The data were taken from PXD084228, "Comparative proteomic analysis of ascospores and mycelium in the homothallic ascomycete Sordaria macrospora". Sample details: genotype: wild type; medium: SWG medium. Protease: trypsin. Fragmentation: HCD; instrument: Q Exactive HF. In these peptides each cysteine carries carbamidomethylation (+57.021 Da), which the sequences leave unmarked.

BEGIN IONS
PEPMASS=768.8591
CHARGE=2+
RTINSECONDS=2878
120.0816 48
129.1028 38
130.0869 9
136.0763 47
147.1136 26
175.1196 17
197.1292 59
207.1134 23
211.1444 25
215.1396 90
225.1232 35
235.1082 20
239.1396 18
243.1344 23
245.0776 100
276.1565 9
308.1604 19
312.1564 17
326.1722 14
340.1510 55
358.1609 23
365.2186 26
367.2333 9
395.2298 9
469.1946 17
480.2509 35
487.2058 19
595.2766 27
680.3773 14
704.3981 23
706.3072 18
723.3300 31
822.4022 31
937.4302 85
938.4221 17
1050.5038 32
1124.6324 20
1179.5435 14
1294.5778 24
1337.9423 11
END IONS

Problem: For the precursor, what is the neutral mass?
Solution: 1535.704 Da, from (m/z − 1.00728) × 2.

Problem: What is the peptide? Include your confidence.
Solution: ELDEIDVQDDFAK [very high, 99%]

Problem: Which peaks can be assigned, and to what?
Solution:
m/z 120.0816: immonium F
m/z 129.1028: y1-18
m/z 130.0869: y1-17
m/z 147.1136: y1
m/z 215.1396: a2
m/z 225.1232: b2-18
m/z 243.1344: b2
m/z 245.0776: internal DE
m/z 340.1510: b3-18
m/z 358.1609: b3
m/z 365.2186: y3
m/z 469.1946: b4-18
m/z 480.2509: y4
m/z 487.2058: b4
m/z 595.2766: y5
m/z 706.3072: y6-17
m/z 723.3300: y6
m/z 822.4022: y7
m/z 937.4302: y8
m/z 1050.5038: y9
m/z 1179.5435: y10
m/z 1294.5778: y11